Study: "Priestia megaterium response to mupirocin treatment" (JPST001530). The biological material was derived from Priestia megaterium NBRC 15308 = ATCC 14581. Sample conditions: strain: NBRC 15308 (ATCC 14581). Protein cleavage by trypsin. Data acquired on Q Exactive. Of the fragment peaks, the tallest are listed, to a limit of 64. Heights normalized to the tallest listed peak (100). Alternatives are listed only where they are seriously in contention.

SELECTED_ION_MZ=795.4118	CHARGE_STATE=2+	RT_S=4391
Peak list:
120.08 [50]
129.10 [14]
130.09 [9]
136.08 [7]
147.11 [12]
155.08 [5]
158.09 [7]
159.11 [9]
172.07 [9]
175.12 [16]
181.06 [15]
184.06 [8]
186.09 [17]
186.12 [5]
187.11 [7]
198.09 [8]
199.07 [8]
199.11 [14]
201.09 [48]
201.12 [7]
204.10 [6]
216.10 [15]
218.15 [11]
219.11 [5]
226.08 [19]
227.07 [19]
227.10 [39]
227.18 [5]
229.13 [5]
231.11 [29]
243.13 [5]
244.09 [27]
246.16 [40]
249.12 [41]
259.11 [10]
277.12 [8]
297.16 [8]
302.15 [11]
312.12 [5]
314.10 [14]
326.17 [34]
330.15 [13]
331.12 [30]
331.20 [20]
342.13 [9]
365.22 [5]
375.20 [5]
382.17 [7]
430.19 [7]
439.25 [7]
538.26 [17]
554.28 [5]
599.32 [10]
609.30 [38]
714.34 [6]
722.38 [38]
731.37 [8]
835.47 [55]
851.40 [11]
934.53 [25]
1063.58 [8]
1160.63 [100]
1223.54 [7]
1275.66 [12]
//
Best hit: VSQDPEVLLAYEAR
ID confidence: 65%
Not ruled out: VSQDPEVILAYEAR (confidence 35%)
Labelled peaks (top candidate):
* 1160.63 = y10
* 835.47 = y7
* 246.16 = y2
* 609.30 = y5
* 722.38 = y6
* 326.17 = PEV internal
* 331.12 = SQD internal
* 934.53 = y8
* 538.26 = y4
* 175.12 = y1
* 1275.66 = y11
* 159.11 = a2
* 342.13 = DPE internal
* 297.16 = b3-H2O
* 1063.58 = y9
* 439.25 = PEVL internal
* 187.11 = b2
* 158.09 = y1-NH3
* 430.19 = b4
* 136.08 = imm Y
* 229.13 = y2-NH3
* 375.20 = y3
Probably co-isolated: EFAELSGQEAVDEQHDSFFAK/3 at m/z 795.36, with y1 147.11, y2 218.15, b2 277.12, y3 365.22, y5 599.32, y6 714.34, y7 851.40